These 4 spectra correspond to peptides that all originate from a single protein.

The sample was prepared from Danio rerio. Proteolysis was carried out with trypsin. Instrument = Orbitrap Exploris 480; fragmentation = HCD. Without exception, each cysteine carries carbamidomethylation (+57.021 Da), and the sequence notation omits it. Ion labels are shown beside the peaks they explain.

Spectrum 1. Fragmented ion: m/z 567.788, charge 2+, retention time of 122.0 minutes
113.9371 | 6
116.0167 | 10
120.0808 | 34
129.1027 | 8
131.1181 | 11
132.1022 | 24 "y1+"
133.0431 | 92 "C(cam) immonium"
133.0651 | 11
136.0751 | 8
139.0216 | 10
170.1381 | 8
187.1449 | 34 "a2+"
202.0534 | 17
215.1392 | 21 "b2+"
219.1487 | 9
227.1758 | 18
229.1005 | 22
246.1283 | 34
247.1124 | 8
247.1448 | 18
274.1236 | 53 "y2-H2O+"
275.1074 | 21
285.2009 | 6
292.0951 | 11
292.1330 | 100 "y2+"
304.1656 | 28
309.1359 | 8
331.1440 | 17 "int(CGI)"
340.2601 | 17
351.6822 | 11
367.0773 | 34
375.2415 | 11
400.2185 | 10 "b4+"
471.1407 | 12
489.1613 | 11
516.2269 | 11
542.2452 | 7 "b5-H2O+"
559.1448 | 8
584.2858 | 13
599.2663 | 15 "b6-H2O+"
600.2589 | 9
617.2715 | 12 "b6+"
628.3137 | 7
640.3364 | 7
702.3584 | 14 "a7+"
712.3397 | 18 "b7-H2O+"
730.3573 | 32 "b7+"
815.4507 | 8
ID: TLGQCGIICI
Confidence: 99%

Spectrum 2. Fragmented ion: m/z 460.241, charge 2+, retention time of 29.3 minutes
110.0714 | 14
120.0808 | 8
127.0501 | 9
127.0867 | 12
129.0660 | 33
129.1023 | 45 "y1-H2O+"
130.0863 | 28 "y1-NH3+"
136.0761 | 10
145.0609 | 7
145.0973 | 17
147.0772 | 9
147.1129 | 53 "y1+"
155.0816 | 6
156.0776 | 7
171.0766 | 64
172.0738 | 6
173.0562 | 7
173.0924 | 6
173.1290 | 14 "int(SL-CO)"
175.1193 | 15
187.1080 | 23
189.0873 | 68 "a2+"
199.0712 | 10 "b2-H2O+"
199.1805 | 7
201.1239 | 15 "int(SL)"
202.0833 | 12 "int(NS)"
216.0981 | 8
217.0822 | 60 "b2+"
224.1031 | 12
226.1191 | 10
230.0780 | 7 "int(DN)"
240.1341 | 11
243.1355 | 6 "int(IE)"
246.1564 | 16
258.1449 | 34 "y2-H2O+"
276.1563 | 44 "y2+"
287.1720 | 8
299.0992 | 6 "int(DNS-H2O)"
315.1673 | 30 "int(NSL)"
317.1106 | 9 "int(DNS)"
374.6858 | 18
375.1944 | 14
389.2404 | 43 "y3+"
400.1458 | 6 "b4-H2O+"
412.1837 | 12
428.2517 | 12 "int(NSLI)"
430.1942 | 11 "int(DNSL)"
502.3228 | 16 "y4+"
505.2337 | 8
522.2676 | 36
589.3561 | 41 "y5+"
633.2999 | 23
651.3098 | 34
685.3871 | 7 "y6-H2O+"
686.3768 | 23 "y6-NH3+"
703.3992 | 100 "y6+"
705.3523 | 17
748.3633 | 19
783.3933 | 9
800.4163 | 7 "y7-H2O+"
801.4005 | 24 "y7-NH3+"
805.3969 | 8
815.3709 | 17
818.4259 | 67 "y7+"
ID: TDNSLIEK
Confidence: 99%

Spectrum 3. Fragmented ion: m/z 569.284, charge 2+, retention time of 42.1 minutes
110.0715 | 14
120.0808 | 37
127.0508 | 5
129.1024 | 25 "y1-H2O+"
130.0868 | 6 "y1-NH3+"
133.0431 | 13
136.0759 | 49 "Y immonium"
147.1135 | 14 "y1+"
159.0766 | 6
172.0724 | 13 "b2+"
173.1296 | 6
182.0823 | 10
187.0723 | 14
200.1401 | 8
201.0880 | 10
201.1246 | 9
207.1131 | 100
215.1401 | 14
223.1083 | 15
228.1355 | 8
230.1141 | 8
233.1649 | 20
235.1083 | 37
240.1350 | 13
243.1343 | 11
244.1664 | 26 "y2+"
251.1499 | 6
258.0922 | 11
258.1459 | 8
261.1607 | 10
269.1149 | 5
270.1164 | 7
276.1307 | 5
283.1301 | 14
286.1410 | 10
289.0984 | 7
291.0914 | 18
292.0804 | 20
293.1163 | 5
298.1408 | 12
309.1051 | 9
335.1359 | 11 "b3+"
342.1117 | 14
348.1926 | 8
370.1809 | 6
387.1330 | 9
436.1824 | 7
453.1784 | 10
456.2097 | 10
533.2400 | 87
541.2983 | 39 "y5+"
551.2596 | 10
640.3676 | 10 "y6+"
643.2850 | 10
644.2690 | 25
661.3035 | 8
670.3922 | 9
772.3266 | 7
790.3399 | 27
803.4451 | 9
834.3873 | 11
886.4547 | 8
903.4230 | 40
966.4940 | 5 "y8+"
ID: GNYYVPAEPK
Confidence: 99%

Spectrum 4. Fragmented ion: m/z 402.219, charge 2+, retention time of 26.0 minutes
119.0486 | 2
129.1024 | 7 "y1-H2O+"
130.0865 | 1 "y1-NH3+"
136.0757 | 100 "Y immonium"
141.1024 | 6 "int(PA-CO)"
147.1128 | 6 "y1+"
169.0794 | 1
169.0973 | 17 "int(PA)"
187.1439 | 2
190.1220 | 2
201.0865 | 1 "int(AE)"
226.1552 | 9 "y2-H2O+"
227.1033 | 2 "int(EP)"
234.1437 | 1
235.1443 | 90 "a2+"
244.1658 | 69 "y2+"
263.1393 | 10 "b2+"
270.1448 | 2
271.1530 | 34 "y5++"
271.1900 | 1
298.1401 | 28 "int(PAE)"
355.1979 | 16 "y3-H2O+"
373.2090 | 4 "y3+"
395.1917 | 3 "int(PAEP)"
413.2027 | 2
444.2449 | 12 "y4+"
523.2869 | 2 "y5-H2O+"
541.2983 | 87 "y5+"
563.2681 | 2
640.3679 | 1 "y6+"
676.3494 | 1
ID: YVPAEPK
Confidence: 99%

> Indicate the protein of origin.
Large ribosomal subunit protein uL30 (rpl7, Q6Q417).

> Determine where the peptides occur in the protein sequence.
GNYYVPAEPK (77-86), YVPAEPK (80-86), TDNSLIEK (168-175), TLGQCGIICI (176-185).

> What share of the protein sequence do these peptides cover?
11% of the protein: 28 of 246 residues.